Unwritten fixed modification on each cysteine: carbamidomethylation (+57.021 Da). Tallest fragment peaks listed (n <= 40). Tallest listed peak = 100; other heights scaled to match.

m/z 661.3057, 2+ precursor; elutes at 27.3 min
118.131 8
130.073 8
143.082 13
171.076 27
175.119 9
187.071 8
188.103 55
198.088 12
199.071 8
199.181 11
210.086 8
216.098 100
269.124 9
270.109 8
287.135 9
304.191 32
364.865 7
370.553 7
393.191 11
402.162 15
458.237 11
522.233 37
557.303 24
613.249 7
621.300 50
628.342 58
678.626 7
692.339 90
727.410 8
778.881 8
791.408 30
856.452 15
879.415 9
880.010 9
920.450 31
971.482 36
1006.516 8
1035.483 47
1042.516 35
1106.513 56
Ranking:
1. NTADQ(deam)VAVEAM(ox)R [0.99]
Molecular formula: C52H88N16O22S
Calculated monoisotopic mass: 1320.5980 Da
Mass error: -0.9 ppm
Intensity explained: 83%
Backbone bonds with an ion: 9 of 11
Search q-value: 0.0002
Neutral mass: 1320.597 Da
Residues the ladder does not order: N1-T2, A10-M11
What each peak is: 175.119 = y1, 187.071 = int(AD), 188.103 = a2, 198.088 = b2-18, 199.071 = b2-17, 216.098 = b2, 269.124 = b3-18, 270.109 = b3-17, 287.135 = b3, 393.191 = y3, 402.162 = b4, 458.237 = y4-64, 522.233 = y4, 557.303 = y5-64, 613.249 = b6-17, 621.300 = y5, 628.342 = y6-64, 692.339 = y6, 727.410 = y7-64, 791.408 = y7, 856.452 = y8-64, 920.450 = y8, 971.482 = y9-64, 1035.483 = y9, 1042.516 = y10-64, 1106.513 = y10

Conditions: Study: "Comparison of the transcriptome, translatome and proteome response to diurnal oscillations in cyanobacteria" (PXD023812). Source species: Synechocystis sp. PCC 6803 substr. GT-I. Recorded for this sample: strain: PCC 6803 substrain GT-I; material: cells; medium: BG-11; setting: turbidostat photobioreactor, artificial day-night light regime, 7% CO2. The protein sample was treated with trypsin for digestion. Acquisition: HCD on Q Exactive HF.